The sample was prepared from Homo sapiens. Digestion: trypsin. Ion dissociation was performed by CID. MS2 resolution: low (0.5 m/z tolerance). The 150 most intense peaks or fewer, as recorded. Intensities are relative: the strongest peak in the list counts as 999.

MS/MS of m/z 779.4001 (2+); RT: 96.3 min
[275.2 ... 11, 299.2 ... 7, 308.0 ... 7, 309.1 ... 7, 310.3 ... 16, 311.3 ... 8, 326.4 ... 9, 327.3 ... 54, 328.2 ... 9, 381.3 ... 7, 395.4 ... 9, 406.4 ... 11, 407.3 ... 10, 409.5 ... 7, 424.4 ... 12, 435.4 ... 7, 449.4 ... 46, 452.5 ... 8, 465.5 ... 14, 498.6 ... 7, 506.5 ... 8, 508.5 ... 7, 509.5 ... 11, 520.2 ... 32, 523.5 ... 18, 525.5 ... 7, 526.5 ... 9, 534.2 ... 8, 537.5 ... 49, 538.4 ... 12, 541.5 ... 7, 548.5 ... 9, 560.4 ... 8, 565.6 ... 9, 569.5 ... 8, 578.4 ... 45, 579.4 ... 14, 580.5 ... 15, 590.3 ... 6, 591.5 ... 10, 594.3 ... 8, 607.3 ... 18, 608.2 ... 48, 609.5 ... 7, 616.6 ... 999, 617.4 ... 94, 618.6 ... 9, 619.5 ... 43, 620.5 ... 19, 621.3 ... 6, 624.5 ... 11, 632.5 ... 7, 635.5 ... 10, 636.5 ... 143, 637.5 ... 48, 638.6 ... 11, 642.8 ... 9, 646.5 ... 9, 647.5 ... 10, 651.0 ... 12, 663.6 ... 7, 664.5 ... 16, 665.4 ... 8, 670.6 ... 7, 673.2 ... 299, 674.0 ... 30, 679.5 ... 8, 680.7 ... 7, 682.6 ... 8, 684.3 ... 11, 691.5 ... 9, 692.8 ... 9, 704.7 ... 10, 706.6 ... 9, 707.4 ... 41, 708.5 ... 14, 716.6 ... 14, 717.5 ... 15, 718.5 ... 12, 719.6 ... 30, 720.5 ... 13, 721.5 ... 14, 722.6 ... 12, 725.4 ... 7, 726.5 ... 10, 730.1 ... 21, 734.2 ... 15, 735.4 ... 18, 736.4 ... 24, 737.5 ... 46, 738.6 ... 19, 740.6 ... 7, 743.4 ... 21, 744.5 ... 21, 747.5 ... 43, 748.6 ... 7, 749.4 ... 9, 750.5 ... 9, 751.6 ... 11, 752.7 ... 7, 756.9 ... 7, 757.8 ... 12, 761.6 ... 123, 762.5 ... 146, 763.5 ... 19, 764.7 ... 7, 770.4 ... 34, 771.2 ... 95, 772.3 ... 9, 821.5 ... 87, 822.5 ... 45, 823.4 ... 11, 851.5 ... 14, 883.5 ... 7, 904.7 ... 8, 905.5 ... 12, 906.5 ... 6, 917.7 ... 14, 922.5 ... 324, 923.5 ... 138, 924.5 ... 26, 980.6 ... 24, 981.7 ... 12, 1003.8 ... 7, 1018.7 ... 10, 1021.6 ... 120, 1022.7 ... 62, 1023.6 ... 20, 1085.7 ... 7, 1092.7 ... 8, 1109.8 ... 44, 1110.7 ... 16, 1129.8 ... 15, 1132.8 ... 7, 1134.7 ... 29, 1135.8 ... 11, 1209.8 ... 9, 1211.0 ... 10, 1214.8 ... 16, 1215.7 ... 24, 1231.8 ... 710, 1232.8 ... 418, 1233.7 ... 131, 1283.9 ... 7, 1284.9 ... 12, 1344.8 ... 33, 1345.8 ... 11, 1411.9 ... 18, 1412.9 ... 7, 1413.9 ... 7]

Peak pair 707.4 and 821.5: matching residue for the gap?
A gap of 114.1 fits asparagine (N), residue mass 114.0.

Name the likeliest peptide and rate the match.
VNIPLVTNEEC(pam)QK (confidence 90%)

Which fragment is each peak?
327.3 b3+
449.4 y3+
537.5 b5+
538.4 b5+ 13C
578.4 y4+
579.4 y4+ 13C
616.6 y10++
619.5 b6-NH3+
620.5 b6-NH3+ 13C
636.5 b6+
637.5 b6+ 13C
673.2 y11++
707.4 y5+
708.5 y5+ 13C
719.6 b7-H2O+
730.1 y12++
737.5 b7+
738.6 b7+ 13C
770.4 prec-H2O++
821.5 y6+
822.5 y6+ 13C
922.5 y7+
923.5 y7+ 13C
980.6 b9+
981.7 b9+ 13C
1021.6 y8+
1022.7 y8+ 13C
1109.8 b10+
1110.7 b10+ 13C
1134.7 y9+
1135.8 y9+ 13C
1231.8 y10+
1232.8 y10+ 13C
1344.8 y11+
1345.8 y11+ 13C

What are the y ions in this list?
y3, y4, y5, y6, y7, y8, y9, y10, y11 and y12.

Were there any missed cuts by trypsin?
None present.

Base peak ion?
m/z 616.6 corresponds to y10++, i.e. the last 10 residues (PLVTNEECQK), charge 2+.